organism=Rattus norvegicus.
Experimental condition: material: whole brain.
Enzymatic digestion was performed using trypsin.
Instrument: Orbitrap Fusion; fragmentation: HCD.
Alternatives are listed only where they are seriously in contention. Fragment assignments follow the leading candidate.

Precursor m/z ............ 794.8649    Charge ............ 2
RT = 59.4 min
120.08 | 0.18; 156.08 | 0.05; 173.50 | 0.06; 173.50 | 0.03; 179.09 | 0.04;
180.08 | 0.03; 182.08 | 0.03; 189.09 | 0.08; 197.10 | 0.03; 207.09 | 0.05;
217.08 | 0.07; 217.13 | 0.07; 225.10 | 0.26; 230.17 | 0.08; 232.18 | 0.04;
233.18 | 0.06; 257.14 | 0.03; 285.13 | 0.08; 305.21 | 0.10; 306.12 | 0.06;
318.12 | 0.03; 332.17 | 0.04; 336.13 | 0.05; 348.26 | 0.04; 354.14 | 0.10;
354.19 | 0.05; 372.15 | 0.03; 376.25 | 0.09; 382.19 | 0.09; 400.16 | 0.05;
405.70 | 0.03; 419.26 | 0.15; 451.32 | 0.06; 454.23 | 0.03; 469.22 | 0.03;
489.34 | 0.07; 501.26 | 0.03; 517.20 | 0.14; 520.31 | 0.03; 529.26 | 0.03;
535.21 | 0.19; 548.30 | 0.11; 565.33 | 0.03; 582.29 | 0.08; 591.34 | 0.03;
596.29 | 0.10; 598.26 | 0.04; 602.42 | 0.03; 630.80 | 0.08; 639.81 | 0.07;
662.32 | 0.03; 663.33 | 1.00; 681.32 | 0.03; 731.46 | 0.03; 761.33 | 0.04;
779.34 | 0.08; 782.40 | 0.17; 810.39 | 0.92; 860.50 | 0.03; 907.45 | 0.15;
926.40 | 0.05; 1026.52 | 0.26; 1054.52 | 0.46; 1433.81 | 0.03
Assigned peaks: 120.08: imm F, 182.08: y_1, 189.09: int SE-CO, 197.10: int HS-CO, 207.09: int HS-H2O, 217.08: int SE, 225.10: int HS, 257.14: int FH-CO, 285.13: int FH, 305.21: tag ion, 336.13: int HSE-H2O, 354.14: int HSE, 382.19: int PFH, 419.26: b_1, 469.22: int PFHS, 517.20: y_4-H2O, 520.31: a_2, 529.26: int FPFH, 535.21: y_4, 548.30: b_2, 596.29: b_7++, 598.26: int PFHSE, 630.80: b_8-H2O++, 639.81: b_8++, 663.33: b_3, 761.33: y_6-H2O, 779.34: y_6, 782.40: a_4, 810.39: b_4, 907.45: b_5, 926.40: y_7, 1026.52: a_6, 1054.52: b_6
Candidates, best first:
1. (tmtpro)-NEDFPFHSEY	firm, 99%
PTMs: a TMTpro tag on the N-terminus | Monoisotopic mass: 1587.7166 Da | Error: -0.9 ppm | Matched intensity: 79% | Backbone bonds with an ion: 9 of 9 | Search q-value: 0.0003